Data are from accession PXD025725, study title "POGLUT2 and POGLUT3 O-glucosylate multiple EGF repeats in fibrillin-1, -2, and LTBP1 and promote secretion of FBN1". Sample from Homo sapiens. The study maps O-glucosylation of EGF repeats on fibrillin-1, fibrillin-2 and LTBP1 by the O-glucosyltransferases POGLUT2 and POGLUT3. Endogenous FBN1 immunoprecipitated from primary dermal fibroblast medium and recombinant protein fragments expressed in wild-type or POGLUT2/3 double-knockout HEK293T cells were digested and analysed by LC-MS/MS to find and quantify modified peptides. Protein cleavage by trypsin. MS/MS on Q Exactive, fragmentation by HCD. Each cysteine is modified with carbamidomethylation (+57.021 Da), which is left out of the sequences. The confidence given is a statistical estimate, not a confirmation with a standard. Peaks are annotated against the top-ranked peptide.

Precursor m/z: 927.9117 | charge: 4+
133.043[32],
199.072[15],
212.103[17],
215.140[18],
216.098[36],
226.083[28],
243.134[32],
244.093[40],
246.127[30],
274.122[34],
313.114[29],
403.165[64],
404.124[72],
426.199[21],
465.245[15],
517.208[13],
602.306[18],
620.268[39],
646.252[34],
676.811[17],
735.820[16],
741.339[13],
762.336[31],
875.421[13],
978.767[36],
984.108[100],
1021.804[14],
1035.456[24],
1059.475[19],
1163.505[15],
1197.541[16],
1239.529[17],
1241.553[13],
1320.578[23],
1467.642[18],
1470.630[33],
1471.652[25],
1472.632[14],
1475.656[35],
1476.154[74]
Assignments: 133.04 = immonium C(cam), 212.10 = PN internal, 215.14 = LE-CO internal, 216.10 = a2, 226.08 = b2-H2O, 243.13 = LE internal, 244.09 = b2, 246.13 = CL-CO internal, 274.12 = CL internal, 403.17 = ECL internal, 404.12 = b3, 465.25 = y4, 517.21 = b4, 602.31 = y5, 646.25 = b5, 735.82 = y12++, 762.34 = y6, 875.42 = y7, 984.11 = y25+++, 1021.80 = y26+++, 1035.46 = y8, 1163.51 = y9, 1320.58 = y22++, 1470.63 = y12, 1475.66 = y25++, 1476.15 = y25++ isotope
Assignment: NECLEIPNVCSHGLCVDLQGSYQCICHNGFK
Reliability: 90%
Molecular formula: C154H238N46O51S5 | Precursor mass error: +3.5 ppm | Matched intensity: 75% | Backbone bonds with an ion: 13 of 30 | Protein: Fibrillin-2 (FBN2, P35556) | Position in protein: 1894-1924 | Species: Homo sapiens | Order taken from the database: N1-E2, P7-V9, C10-Q19, G20-Y22, N28-K31